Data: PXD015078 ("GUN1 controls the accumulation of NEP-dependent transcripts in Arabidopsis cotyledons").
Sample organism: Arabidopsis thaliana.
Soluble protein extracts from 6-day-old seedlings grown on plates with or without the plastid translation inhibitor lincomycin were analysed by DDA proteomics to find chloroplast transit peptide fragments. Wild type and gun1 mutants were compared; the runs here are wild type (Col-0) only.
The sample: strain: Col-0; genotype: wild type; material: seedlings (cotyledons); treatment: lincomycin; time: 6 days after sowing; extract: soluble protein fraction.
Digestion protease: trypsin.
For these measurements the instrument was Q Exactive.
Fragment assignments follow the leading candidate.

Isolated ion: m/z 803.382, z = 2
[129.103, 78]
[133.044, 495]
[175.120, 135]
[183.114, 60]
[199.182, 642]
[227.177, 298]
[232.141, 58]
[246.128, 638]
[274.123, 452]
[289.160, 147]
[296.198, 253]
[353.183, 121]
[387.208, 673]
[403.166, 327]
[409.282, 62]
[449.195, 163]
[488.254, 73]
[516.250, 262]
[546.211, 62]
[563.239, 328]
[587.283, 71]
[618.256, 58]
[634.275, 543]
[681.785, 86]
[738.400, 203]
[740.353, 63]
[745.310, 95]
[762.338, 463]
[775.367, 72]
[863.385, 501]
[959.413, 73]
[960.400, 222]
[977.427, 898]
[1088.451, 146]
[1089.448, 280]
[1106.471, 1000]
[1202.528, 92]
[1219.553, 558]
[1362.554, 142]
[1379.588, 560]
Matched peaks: 1106.471 is y10 | 977.427 is y9 | 387.208 is b3 | 199.182 is a2 | 246.128 is int. IC[+57.0215]-CO | 1379.588 is y12 | 1219.553 is y11 | 634.275 is y6 | 863.385 is y8 | 133.044 is immonium C(cam) | 762.338 is y7 | 274.123 is int. IC[+57.0215] | 563.239 is y5 | 403.166 is int. C[+57.0215]LE | 227.177 is b2 | 1089.448 is y10-NH3 | 516.250 is int. IC[+57.0215]LE | 960.400 is y9-NH3 | 449.195 is y4 | 289.160 is y3 | 1088.451 is y10-H2O | 1362.554 is y12-NH3 | 175.120 is y1 | 745.310 is y7-NH3 | 1202.528 is y11-NH3 | 681.785 is y12-NH3++ | 959.413 is y9-H2O | 546.211 is y5-NH3 | 232.141 is y2
Candidate peptides: {"LIC[+57.0215]LENTQANC[+57.0215]GGR": "99%"}
PTMs: carbamidomethylation on C3 and carbamidomethylation on C11
Formula: C63H108N22O23S2
Calculated mass: 1604.7399 Da
Intensity explained: 90%
Cleavages seen: 12 of 13
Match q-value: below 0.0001
Measured neutral mass: 1604.749 Da